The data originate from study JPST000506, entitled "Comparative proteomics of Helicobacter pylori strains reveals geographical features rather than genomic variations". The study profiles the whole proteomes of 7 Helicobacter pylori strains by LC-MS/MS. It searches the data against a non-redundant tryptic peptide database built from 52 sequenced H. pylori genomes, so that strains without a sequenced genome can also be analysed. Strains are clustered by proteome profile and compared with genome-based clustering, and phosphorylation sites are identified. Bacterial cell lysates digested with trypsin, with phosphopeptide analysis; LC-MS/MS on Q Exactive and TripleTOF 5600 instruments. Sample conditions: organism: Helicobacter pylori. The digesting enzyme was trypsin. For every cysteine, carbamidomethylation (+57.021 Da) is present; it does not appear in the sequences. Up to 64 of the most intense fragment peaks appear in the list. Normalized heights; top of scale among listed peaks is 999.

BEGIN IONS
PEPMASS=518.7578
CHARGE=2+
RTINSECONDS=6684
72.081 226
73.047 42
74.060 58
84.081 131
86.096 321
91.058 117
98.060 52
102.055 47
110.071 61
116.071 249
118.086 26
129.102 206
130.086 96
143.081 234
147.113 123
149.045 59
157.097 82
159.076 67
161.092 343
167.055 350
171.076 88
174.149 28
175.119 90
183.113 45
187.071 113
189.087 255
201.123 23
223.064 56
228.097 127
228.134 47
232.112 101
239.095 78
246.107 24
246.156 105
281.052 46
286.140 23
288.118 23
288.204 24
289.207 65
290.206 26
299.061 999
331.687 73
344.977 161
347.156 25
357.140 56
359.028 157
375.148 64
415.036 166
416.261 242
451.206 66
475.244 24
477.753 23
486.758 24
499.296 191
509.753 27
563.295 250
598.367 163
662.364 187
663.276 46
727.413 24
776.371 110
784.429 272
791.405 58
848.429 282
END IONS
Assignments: immonium V at 72.081; immonium T at 74.060; immonium L/I at 86.096; immonium E at 102.055; a2 at 161.092; b2-H2O at 171.076; y1 at 175.119; b2 at 189.087; b3-H2O at 228.097; b3 at 246.107; y2 at 246.156; GEV internal at 286.140; TGE internal at 288.118; y6^2 at 331.687; a4 at 347.156; b4-H2O at 357.140; b4 at 375.148; y4 at 416.261; y9^2 at 475.244; prec-CH4SO^2 at 486.758; y5-CH4SO at 499.296; prec-H2O^2 at 509.753; y5 at 563.295; y6-CH4SO at 598.367; y6 at 662.364; y7-CH4SO at 727.413; y8-CH4SO at 784.429; y7 at 791.405; y8 at 848.429
Suggested sequence: STGEVM[Oxidation]GIAR
Match confidence: very high, 99%
Elemental formula: C41H73N13O16S
Intensity explained: 46%
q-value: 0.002
From protein: Carbamoyl phosphate synthase large chain (carB, O25577)
Protein positions: 928-937
Organism: Helicobacter pylori
Order taken from the database: G7-I8